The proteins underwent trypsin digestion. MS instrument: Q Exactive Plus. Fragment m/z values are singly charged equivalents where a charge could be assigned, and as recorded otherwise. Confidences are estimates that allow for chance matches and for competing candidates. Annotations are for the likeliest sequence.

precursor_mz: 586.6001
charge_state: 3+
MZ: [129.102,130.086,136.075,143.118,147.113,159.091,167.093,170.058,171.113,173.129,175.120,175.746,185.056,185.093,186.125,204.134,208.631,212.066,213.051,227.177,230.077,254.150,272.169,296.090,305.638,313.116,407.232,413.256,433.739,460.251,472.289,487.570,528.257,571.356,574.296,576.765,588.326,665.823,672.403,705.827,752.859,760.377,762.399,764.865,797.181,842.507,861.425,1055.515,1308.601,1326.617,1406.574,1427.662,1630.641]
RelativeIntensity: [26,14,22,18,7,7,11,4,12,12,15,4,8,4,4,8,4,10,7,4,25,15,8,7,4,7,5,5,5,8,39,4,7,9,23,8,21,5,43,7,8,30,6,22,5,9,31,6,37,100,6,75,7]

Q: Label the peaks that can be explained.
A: {"imm. W": 159.091, "y1": 175.120, "b2-H2O": 212.066, "b2-NH3": 213.051, "b2": 230.077, "b3-H2O": 313.116, "y4": 460.251, "y8(2+)": 528.257, "y5": 574.296, "y9-H2O(2+)": 576.765, "y12-NH3(2+)": 705.827, "y6": 760.377, "y13(2+)": 764.865, "y7": 861.425, "y8": 1055.515, "y11-H2O": 1308.601, "y11": 1326.617, "y12": 1427.662}

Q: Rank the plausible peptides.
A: DNTTGVDH(+57.02)TWNGVER
Confidence: fairly confident, 90%
Could also be: none close